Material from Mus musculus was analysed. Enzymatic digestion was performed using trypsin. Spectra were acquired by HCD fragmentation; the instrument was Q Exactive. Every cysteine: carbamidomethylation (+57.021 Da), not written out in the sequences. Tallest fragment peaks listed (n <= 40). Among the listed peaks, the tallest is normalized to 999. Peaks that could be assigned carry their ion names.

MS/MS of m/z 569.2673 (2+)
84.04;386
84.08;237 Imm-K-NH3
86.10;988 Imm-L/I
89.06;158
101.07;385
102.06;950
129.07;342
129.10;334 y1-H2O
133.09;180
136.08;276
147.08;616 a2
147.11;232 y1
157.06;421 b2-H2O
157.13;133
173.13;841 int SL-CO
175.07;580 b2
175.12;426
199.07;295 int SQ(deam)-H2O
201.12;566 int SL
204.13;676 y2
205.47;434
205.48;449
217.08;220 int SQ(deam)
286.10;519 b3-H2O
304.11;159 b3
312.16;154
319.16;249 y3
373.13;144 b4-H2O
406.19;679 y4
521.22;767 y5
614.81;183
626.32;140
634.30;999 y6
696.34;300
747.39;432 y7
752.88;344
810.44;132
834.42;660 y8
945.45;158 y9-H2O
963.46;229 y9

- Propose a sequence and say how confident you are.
  SSQ(deam)SLLDSDGK
Est. probability: 99%